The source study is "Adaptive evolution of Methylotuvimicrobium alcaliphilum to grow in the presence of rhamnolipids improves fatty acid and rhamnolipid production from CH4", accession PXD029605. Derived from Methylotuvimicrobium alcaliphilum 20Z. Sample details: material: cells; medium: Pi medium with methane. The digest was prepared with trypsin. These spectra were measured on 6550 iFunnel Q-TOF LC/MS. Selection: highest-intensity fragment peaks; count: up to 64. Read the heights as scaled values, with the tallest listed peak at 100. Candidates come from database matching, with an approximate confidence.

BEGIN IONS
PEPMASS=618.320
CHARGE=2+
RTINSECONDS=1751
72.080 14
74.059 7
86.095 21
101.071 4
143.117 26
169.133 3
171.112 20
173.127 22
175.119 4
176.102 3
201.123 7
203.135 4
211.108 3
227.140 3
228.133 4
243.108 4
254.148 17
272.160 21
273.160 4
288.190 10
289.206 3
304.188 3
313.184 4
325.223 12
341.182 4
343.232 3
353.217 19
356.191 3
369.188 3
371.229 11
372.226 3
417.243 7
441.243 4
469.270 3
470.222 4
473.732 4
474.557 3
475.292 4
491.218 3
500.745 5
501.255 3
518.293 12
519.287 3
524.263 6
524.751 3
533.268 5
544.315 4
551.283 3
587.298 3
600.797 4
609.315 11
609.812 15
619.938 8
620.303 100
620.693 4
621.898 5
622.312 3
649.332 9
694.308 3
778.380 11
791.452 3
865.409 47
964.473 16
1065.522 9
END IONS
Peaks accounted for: 175.119 is y1 +R; 417.243 is y3 +EL; 518.293 is y4 +T; 649.332 is y5 +M; 778.380 is y6 +E; 865.409 is y7 +S; 964.473 is y8 +V; 1065.522 is y9 +T; 533.268 is y9++; 171.112 is b2 +GL; 272.160 is b3 +T; 371.229 is b4 +V; 587.298 is b6 +SE; 473.732 is y8-H2O++; 524.263 is y9-H2O++; 524.751 is y9-NH3++; 254.148 is b3-H2O; 353.217 is b4-H2O; 143.117 is a2; 343.232 is a4; 609.315 is p-H2O++; 609.812 is p-NH3++; 173.127 is int. TV-CO; 201.123 is int. TV; 72.080 is imm V; 74.059 is imm T; 86.095 is imm L/I
Best candidate: GLTVSEMTELR (prob. 90%)
Formula: C51H90N14O19S | Share of listed intensity explained: 59% | Bonds covered: 8 of 10 | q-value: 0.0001 | Species: Methylotuvimicrobium alcaliphilum | Neutral mass: 1234.625 Da | Residues the ladder does not order: G1-L2, E9-L10